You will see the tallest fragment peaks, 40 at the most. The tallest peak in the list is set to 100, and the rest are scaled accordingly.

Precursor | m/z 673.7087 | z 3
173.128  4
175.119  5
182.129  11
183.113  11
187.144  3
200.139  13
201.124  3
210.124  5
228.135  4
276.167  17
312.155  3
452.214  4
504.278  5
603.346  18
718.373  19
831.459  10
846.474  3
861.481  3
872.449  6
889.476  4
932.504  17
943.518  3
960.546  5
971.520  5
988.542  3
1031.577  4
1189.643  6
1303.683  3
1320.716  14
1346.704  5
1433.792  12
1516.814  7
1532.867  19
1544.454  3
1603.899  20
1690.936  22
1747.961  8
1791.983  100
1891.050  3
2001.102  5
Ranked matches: unidentified

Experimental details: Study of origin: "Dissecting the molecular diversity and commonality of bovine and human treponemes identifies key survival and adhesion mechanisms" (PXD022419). Sample details: organism: Treponema phagedenis; material: cell pellet. The proteins had been digested by trypsin. Instrument | Q Exactive.